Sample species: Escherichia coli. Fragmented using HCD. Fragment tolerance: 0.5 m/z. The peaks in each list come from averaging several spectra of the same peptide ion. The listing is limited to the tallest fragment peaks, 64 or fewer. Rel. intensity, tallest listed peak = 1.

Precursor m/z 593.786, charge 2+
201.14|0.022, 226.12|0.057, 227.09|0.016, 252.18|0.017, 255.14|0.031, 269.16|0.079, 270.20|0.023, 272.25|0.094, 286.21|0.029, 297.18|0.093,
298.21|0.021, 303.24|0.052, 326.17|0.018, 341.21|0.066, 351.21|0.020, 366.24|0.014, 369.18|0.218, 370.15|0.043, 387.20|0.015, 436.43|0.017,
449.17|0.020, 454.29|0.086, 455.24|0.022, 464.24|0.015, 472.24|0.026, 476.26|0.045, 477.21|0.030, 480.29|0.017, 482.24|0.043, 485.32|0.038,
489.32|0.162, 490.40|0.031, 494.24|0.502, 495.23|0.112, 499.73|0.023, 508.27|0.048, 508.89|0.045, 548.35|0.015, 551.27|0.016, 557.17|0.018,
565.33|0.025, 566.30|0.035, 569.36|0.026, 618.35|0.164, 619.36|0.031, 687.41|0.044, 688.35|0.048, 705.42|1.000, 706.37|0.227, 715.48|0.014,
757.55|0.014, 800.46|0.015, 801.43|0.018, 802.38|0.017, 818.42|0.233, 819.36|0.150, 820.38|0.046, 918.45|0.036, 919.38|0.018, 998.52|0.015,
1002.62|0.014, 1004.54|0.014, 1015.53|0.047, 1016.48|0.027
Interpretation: Q(pyro)AWISEWQR
Confidence in the match: confident
Modified residues: cyclisation to pyroglutamate on Q1
Explained intensity: 59%
Bond coverage: 5 of 8
Protein: Thiamine-binding periplasmic protein (thiB, P31550)
Ions assigned: y2 (303.24), y3 (489.32), y4 (618.35), y5 (705.42), y6 (818.42), b3 (369.18), b4 (482.24), b5 (569.36), y2-17 (286.21), y3-17 (472.24), y5-18 (687.41), y5-17 (688.35), b3-18 (351.21), a3 (341.21), a4 (454.29), b3 isotope (370.15), y3 isotope (490.40), y4 isotope (619.36), y5 isotope (706.37), y6 isotope (819.36)